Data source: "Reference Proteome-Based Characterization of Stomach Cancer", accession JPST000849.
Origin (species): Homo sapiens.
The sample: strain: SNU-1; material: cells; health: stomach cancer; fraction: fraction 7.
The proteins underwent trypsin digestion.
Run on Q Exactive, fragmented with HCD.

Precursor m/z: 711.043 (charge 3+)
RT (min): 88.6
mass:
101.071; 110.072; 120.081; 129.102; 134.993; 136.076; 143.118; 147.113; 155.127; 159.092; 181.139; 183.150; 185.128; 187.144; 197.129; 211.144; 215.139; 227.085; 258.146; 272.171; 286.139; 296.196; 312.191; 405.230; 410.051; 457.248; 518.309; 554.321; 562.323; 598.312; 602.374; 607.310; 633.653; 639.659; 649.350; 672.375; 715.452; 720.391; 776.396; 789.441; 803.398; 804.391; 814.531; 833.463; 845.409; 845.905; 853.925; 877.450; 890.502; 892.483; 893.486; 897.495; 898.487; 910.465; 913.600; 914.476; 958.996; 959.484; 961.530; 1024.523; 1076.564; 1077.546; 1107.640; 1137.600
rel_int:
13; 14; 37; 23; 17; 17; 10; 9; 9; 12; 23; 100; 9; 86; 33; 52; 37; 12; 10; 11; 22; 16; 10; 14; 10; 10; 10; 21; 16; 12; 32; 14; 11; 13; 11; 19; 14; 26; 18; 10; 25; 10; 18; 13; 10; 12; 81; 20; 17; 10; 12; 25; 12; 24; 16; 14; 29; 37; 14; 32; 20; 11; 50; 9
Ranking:
  TLPLTGSTFHDQIAMLSHR[Label:13C(6)] 0.99
Modifications: a heavy SILAC label on R19
Formula: C87[13C]6H149N27O28S
Explained intensity: 43%
Protein match: Double-stranded RNA-specific adenosine deaminase (ADAR, P55265)
Residues: 832-850
Organism: Homo sapiens
Measured neutral mass: 2130.107 Da
Order taken from the database: T1-L2, G6-F9, S17-H18
Explained peaks: 187.14 = a2; 853.93 = y15²⁺; 120.08 = imm F; 215.14 = b2; 197.13 = b2-H2O; 959.00 = y17²⁺; 720.39 = y6; 803.40 = y14²⁺; 910.47 = y16²⁺; 181.14 = y1; 1076.56 = y9; 110.07 = imm H; 961.53 = y8; 607.31 = y10²⁺; 405.23 = y3; 101.07 = imm Q; 639.66 = y17³⁺; 833.46 = y7; 598.31 = y10-H2O²⁺; 845.91 = y15-NH3²⁺ 13C; 649.35 = y5; 312.19 = b3; 518.31 = y4; 845.41 = y15-NH3²⁺